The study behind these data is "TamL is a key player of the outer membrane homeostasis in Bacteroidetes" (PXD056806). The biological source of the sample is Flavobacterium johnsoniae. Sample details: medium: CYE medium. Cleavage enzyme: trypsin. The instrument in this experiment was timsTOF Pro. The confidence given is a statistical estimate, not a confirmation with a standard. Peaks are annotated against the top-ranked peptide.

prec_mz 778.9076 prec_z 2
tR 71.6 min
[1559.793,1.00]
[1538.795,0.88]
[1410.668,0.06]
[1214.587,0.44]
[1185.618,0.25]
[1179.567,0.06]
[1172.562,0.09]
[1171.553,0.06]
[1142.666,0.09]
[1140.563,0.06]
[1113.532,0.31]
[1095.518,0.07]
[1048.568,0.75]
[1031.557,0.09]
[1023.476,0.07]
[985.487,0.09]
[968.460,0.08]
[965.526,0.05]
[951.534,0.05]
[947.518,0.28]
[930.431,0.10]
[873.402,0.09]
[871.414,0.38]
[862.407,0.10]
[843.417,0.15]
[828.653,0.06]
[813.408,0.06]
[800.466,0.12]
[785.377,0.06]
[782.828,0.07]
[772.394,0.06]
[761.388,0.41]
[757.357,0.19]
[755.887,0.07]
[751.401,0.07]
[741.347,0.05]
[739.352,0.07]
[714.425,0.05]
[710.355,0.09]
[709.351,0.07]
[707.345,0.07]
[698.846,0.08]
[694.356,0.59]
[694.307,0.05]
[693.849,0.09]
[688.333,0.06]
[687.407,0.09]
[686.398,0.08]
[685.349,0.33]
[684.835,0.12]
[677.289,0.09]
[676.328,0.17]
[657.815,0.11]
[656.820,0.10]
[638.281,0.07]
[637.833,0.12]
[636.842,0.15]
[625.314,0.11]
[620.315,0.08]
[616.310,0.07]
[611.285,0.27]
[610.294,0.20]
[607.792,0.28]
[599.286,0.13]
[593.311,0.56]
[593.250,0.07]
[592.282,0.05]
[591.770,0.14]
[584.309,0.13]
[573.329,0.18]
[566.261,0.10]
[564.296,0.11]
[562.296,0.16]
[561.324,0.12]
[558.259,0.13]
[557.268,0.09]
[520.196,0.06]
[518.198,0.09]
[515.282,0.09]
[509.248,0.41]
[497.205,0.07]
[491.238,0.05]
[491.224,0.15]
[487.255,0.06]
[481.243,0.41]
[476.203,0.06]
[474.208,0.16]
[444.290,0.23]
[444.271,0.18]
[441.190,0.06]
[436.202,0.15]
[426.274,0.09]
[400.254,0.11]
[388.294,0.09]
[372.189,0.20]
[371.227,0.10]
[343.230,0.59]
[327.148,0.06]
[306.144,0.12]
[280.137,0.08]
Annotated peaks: 343.230 is y3; 444.290 is y4; 573.329 is y5; 686.398 is y6; 800.466 is y7; 947.518 is y8; 1048.568 is y9; 1185.618 is y10; 593.311 is y10^2; 636.842 is y11^2; 693.849 is y12^2; 372.189 is b4; 509.248 is b5; 610.294 is b6; 757.357 is b7; 871.414 is b8; 436.202 is b8^2; 1113.532 is b10; 557.268 is b10^2; 1214.587 is b11; 607.792 is b11^2; 426.274 is y4-H2O; 1031.557 is y9-NH3; 584.309 is y10-H2O^2; 685.349 is y12-NH3^2; 491.238 is b5-H2O; 592.282 is b6-H2O; 739.352 is b7-H2O; 1095.518 is b10-H2O; 599.286 is b11-NH3^2
Leading candidate: GINSHTFNIETPVK (confident)
Modified residues: none
Calculated mass: 1555.7995 Da
Precursor mass error: +0.8 ppm
Share of listed intensity explained: 43%
Bonds covered: 10 of 13
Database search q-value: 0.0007
Source protein: DUF3570 domain-containing protein (SAMN05444388_12510, A0A1M5W928)
Location: 284-297
Taxon: Flavobacterium johnsoniae
Residues the ladder does not order: G1-I2, P12-K14